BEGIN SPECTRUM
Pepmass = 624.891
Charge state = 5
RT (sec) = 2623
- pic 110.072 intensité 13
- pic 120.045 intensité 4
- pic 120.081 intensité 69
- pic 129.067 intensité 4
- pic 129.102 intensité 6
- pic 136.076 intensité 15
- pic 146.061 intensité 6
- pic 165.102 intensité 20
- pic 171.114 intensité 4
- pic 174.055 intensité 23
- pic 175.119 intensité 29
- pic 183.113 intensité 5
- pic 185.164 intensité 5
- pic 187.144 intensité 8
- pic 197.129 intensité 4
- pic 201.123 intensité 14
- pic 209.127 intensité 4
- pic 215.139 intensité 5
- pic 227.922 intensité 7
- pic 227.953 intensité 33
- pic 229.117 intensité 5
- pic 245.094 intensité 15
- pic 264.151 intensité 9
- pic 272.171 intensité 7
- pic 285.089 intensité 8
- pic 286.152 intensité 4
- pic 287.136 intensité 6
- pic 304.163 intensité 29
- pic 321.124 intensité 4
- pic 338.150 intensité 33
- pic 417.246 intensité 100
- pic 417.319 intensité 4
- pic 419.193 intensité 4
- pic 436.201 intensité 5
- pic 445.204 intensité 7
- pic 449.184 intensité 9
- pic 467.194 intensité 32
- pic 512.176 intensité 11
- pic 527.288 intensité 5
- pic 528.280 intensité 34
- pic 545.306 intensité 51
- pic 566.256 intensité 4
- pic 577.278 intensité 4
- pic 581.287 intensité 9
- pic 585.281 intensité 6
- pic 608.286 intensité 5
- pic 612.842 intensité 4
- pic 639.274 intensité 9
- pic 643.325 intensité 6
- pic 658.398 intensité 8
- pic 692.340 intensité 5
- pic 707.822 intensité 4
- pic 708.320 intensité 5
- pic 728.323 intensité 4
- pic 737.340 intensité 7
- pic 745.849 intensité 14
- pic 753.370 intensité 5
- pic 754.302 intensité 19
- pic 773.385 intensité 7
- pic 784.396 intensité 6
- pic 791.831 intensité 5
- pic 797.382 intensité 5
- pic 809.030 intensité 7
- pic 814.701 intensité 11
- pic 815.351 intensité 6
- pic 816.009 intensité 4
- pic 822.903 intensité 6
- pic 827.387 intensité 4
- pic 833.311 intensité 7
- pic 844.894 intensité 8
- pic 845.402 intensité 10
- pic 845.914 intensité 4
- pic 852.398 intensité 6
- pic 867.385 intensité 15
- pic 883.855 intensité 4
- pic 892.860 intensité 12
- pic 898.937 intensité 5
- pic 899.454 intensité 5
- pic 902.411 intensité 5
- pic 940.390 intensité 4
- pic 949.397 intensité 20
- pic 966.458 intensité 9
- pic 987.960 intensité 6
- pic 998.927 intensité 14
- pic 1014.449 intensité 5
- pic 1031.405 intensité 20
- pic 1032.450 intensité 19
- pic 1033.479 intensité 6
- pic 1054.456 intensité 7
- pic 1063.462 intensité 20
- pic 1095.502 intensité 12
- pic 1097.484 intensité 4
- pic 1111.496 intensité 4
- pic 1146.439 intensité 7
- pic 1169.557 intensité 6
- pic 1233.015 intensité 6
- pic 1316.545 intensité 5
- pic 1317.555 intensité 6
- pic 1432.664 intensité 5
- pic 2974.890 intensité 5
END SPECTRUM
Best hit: FW(kyn)EVISDEHGIDPTGTYHGDSDLQLER
Probability correct: 0.85
Alternative assignments: anything else (prob. 0.15)
Mods: oxidation to kynurenine on W2
Fragment assignments: imm(H) (110.07), imm(F) (120.08), imm(Y) (136.08), GI internal (171.11), y1 (175.12), IS-H2O internal (183.11), IS internal (201.12), y3++ (209.13), EV internal (229.12), y4-H2O++ (264.15), y2-H2O (286.15), y2-NH3 (287.14), y2 (304.16), b2 (338.15), y3 (417.25), W(kyn)EV internal (419.19), b3-H2O (449.18), b3 (467.19), y4-NH3 (528.28), y4 (545.31), b4 (566.26), y10++ (585.28), b12-H2O++ (707.82), b12-H2O++ iso1 (708.32), y13-NH3++ (737.34), y13++ (745.85), y22+++ (814.70), y15++ (844.89), y15++ iso1 (845.40), y23+++ (852.40), y16++ (902.41), y10 (1169.56)

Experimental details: The study covers Mus musculus and Heterocephalus glaber. The proteins were cleaved with trypsin. Note that the data were acquired on Orbitrap Exploris 480 with HCD fragmentation.